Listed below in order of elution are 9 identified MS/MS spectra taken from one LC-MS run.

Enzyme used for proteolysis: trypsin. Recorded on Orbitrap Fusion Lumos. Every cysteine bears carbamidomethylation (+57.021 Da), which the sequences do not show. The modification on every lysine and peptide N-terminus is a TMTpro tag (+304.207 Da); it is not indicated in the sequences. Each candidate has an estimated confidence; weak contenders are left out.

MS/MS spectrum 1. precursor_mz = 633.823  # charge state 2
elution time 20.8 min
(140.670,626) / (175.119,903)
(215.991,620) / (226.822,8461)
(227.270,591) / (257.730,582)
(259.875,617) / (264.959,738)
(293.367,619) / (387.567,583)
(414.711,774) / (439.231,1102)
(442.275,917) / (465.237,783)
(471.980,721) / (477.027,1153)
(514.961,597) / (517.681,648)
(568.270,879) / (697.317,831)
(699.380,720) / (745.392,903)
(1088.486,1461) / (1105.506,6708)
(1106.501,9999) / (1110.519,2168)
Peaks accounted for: 175.12 [y1], 414.71 [b4++], 439.23 [y3], 442.28 [b1], 465.24 [b5++], 568.27 [y4], 697.32 [y5], 699.38 [b3]
Matches:
#1 HQEETYR (0.99)

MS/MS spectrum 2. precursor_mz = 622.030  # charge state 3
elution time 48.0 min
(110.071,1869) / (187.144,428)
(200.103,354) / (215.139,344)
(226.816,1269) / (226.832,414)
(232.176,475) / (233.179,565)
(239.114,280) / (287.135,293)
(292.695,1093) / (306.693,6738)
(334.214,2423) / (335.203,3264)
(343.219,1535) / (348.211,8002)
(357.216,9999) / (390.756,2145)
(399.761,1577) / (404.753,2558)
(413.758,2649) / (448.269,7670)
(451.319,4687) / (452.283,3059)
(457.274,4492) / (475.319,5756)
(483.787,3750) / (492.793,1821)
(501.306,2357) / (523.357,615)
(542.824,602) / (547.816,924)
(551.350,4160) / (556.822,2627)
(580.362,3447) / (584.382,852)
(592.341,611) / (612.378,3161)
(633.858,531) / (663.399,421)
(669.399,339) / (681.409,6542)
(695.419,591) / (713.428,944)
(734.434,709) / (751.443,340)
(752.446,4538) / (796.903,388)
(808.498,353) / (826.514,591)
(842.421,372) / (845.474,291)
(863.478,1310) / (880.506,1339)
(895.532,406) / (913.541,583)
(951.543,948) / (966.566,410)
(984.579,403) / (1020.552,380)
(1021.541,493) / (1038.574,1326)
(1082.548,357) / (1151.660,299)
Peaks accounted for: 110.07 [Imm-H], 187.14 [int TL-CO], 200.10 [int AQ], 215.14 [int TL], 239.11 [int HT], 287.14 [int SAQ], 306.69 [b3++], 348.21 [b4-H2O++], 357.22 [b4++], 404.75 [b5-H2O++], 413.76 [b5++], 448.27 [b6-H2O++], 451.32 [y1], 457.27 [b6++], 475.32 [b2], 483.79 [b7-H2O++], 492.79 [b7++], 547.82 [b8-H2O++], 556.82 [b8++], 580.36 [y2], 584.38 [a3], 592.34 [b9++], 612.38 [b3], 633.86 [b10-H2O++], 663.40 [y3-H2O], 681.41 [y3], 695.42 [b4-H2O], 713.43 [b4], 734.43 [y4-H2O], 752.45 [y4], 808.50 [b5-H2O], 826.51 [b5], 863.48 [y5-NH3], 880.51 [y5], 895.53 [b6-H2O], 913.54 [b6], 951.54 [y6], 966.57 [b7-H2O], 984.58 [b7], 1021.54 [y7-NH3], 1038.57 [y7], 1151.66 [y8]
Matches:
#1 GIHTLSAQATEK (0.99)

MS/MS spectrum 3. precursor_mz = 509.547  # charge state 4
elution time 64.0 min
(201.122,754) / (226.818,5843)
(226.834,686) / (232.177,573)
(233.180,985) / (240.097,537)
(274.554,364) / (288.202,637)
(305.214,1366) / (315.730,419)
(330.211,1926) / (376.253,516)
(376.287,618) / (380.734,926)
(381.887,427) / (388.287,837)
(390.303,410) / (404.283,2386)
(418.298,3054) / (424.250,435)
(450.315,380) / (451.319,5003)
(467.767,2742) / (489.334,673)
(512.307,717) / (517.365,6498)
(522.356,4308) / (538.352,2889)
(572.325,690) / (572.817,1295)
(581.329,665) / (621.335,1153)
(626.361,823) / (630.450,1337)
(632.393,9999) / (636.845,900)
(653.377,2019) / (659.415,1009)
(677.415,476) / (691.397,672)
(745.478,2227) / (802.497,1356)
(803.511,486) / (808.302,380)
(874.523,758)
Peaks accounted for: 305.21 [intact tag], 330.21 [y3++], 380.73 [y4++], 390.30 [a1], 418.30 [b1], 424.25 [y5++], 451.32 [y1], 467.77 [y6++], 517.37 [b2], 522.36 [y2], 572.33 [y8-H2O++], 572.82 [y8-NH3++], 581.33 [y8++], 632.39 [b3], 636.85 [y9-H2O++], 659.42 [y3], 745.48 [b4], 874.52 [b5]
Matches:
#1 LVDIEQVSSTHAK (0.99)

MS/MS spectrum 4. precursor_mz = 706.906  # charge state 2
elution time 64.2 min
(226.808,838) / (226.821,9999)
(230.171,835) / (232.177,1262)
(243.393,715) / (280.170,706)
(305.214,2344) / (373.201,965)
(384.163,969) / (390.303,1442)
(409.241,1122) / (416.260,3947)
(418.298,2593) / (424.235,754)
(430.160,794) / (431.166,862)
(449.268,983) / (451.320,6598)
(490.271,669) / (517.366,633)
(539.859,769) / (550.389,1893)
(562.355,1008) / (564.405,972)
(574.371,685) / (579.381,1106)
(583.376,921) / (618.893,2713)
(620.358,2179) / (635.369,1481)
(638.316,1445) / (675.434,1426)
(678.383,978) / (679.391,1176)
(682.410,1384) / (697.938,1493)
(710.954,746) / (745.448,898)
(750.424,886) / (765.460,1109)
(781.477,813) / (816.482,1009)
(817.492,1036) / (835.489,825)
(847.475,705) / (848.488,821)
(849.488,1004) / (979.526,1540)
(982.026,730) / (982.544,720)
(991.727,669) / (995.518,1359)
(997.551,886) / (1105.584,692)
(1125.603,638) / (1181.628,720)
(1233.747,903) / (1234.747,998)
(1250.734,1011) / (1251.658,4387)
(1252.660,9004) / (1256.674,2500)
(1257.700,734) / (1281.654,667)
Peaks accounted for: 305.21 [intact tag], 390.30 [a1], 416.26 [y3], 418.30 [b1], 682.41 [b3], 781.48 [b4], 995.52 [y8], 997.55 [b6], 1125.60 [b7]
Matches:
#1 LYTVTDQIR (0.90)

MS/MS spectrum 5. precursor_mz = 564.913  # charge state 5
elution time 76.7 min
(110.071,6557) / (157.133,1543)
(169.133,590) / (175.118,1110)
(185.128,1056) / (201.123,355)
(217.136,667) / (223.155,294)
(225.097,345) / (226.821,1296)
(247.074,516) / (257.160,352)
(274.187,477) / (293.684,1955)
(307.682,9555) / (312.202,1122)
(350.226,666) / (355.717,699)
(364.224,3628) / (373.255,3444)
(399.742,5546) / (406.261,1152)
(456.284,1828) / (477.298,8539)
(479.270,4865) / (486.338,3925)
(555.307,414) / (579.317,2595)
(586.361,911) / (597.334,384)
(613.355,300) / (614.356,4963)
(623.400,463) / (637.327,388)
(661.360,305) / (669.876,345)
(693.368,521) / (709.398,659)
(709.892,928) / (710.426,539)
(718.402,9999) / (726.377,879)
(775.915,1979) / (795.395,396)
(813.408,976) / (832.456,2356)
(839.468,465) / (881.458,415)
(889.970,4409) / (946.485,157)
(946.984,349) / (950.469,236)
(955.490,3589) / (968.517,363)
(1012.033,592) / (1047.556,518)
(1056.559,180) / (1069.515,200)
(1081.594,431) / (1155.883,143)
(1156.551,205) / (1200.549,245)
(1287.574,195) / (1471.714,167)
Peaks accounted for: 110.07 [Imm-H], 157.13 [int IA-CO], 175.12 [y1], 185.13 [int IA], 225.10 [int SH], 247.07 [int MD], 257.16 [y2-NH3], 274.19 [y2], 307.68 [b3++], 312.20 [y5++], 355.72 [y6++], 364.22 [b4++], 373.26 [y3], 399.74 [b5++], 406.26 [b1], 456.28 [b6++], 477.30 [b2], 479.27 [y12+++], 486.34 [y4], 555.31 [y14+++], 579.32 [b8++], 586.36 [a3], 597.33 [int PTRLE], 614.36 [b3], 623.40 [y5], 637.33 [y16+++], 661.36 [b15+++], 669.88 [y11++], 693.37 [b10++], 709.40 [y12-H2O++], 709.89 [y12-NH3++], 710.43 [y6], 718.40 [y12++], 726.38 [int PTRLEE], 775.92 [y13++], 832.46 [y14++], 839.47 [y7], 881.46 [y15-NH3++], 889.97 [y15++], 946.49 [y16-H2O++], 946.98 [y16-NH3++], 955.49 [y16++], 968.52 [y8], 1012.03 [y17++], 1047.56 [y18++], 1081.59 [y9]
Matches:
#1 TAHIALMDIDPTRLEESHIVVR (0.99)

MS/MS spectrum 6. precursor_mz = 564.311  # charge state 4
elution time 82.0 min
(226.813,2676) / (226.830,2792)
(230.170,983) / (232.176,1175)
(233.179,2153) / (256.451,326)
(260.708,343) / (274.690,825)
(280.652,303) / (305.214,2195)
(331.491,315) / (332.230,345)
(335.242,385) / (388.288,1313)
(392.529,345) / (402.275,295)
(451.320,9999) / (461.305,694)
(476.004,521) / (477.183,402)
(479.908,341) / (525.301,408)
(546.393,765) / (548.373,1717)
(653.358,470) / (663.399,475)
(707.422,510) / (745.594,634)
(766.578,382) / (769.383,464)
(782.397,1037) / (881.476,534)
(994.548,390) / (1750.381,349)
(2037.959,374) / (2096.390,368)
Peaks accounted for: 274.69 [y2++], 305.21 [intact tag], 451.32 [y1], 525.30 [b2], 548.37 [y2], 653.36 [b3], 663.40 [y3], 782.40 [b4], 881.48 [b5], 994.55 [b6]
Matches:
#1 GYQEVITYSFVDPK (0.99)

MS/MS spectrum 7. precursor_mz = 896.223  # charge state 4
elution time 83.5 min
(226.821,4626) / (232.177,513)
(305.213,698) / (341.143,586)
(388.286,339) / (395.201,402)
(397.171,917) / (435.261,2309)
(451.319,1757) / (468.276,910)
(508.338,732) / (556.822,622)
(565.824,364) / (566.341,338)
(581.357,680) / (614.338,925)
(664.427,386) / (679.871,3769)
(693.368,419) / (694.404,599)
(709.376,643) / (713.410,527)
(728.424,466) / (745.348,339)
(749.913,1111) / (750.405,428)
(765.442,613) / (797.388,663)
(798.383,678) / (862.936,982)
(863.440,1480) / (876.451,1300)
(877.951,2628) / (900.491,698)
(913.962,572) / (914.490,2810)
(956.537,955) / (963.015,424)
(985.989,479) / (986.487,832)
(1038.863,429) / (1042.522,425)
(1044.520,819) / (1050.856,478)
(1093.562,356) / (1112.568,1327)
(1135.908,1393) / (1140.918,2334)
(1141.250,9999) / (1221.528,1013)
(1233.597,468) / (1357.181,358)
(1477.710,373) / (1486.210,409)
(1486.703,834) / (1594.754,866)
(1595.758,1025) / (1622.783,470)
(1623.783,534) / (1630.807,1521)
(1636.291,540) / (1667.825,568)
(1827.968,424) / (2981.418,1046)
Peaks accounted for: 305.21 [intact tag], 397.17 [int PPSD], 435.26 [y4++], 451.32 [y1], 468.28 [b1], 556.82 [b6++], 566.34 [y2], 581.36 [b2], 614.34 [b7++], 679.87 [y8++], 693.37 [b9++], 713.41 [y3], 728.42 [b3], 749.91 [b10++], 877.95 [y12++], 914.49 [b13++], 956.54 [b5], 963.02 [b14++], 985.99 [y14++], 986.49 [y14++ isotope], 1038.86 [y24+++], 1042.52 [y15++], 1044.52 [b24+++], 1112.57 [b17++], 1357.18 [b21++], 1827.97 [b13]
Matches:
#1 YLFIDRDGTLISEPPSDFQVDRFDK (0.99)

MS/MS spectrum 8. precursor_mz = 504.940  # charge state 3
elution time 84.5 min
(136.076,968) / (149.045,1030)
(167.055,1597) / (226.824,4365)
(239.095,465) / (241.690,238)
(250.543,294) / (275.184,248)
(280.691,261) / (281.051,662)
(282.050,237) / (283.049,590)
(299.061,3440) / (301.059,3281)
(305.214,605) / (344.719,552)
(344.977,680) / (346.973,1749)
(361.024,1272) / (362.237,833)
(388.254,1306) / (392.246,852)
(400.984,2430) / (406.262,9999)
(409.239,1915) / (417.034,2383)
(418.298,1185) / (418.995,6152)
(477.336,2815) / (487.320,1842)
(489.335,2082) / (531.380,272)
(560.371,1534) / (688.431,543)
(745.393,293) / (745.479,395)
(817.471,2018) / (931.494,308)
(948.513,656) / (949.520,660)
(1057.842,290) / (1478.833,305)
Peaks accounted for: 136.08 [Imm-Y], 305.21 [intact tag], 418.30 [b1], 489.34 [b2], 560.37 [b3], 688.43 [b4], 817.47 [b5], 931.49 [b6-NH3], 948.51 [b6], 949.52 [b6 isotope]
Matches:
#1 LAAQEMLAAYAG (0.90)

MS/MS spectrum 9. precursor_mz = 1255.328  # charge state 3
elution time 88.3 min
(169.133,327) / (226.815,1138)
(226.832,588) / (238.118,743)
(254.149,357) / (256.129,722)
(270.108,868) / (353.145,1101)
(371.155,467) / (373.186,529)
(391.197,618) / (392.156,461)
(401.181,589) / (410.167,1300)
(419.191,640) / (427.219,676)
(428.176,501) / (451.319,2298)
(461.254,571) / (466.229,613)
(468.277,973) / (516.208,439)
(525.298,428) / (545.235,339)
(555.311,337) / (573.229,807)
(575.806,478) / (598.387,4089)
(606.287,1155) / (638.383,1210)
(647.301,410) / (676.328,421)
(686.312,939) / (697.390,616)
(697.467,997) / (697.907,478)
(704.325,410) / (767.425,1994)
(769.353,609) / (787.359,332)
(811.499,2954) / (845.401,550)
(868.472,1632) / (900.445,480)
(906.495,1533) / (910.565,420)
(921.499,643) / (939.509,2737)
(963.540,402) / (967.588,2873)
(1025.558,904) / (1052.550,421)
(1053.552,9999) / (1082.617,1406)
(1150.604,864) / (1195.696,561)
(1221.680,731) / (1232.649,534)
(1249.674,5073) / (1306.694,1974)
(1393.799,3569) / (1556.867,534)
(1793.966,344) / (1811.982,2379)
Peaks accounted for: 238.12 [int PGT-H2O], 254.15 [int PVG], 256.13 [int PGT], 270.11 [int GPD], 371.16 [int PDGT], 419.19 [int PGTY], 427.22 [int PTLD], 451.32 [y1], 466.23 [int PVGPD], 468.28 [b1], 525.30 [b2], 598.39 [y2], 638.38 [b3], 647.30 [int PDGTYL], 767.43 [b4], 811.50 [y4], 868.47 [b5], 906.50 [y14++], 910.57 [y5], 921.50 [b6-H2O], 939.51 [b6], 967.59 [y6], 1025.56 [a7], 1053.55 [b7], 1082.62 [y7], 1150.60 [b8], 1195.70 [y8], 1221.68 [a9], 1232.65 [b9-NH3], 1249.67 [b9], 1306.69 [b10], 1393.80 [y10], 1556.87 [y11], 1793.97 [y14-H2O], 1811.98 [y14]
Matches:
#1 YGLETANPVGPDGTYLPGTYPTLDGVNVFK (0.99)